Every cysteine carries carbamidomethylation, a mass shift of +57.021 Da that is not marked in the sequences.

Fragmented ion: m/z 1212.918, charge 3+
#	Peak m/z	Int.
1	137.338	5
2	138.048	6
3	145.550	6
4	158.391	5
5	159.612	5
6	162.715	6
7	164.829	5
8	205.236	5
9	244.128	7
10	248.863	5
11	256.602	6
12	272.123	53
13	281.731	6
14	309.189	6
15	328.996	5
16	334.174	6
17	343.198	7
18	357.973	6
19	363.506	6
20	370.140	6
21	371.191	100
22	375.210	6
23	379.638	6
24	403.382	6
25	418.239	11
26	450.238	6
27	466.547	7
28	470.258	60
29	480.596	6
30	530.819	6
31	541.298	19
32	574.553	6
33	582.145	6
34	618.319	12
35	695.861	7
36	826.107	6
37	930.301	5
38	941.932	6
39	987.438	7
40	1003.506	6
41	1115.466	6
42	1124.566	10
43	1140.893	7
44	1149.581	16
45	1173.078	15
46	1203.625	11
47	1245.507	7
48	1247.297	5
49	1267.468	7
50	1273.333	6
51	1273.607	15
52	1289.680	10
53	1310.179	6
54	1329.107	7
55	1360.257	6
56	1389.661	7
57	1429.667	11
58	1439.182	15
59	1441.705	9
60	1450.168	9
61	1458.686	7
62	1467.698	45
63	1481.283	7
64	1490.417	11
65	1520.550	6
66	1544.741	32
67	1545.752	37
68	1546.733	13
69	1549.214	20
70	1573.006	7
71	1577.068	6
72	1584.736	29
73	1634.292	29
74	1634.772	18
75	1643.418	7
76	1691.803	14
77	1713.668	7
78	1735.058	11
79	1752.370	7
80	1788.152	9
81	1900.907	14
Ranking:
  [Carbamyl]-DLVVAYGTTENSPVTFAHFPEDTVEQKAESVGR - strong, 90%
Modifications: carbamylation on the N-terminus
Matched intensity: 42%
Bonds covered: 11 of 32
Protein: Medium-chain acyl-CoA ligase ACSF2, mitochondrial (ACSF2, Q96CM8)
Protein positions: 403-435
Protein's organism: Homo sapiens
Order not fixed by the main ion series: D1-L2, Y6-H18, P20-D22, T23-V24, E25-K27, S30-R33
Annotated peaks: 244.128 [a2], 272.123 [b2], 334.174 [internal VAY], 343.198 [a3], 371.191 [b3], 418.239 [y4], 470.258 [b4], 541.298 [b5], 618.319 [y6], 941.932 [y17-NH3++], 1003.506 [y9], 1203.625 [y11], 1329.107 [y24-NH3++], 1429.667 [y13-H2O], 1458.686 [y27-NH3++], 1544.741 [y14], 1545.752 [b28++], 1691.803 [y15]

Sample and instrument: The biological source of the sample is Homo sapiens. The sample: clinical group: histologically normal; time: fetal; material: testis; extract: basic reversed-phase peptide fractionation; method: basic reversed-phase fractionation, LTQ Orbitrap Elite; fraction: 04. The proteins underwent trypsin digestion. Method used for fragmentation: HCD.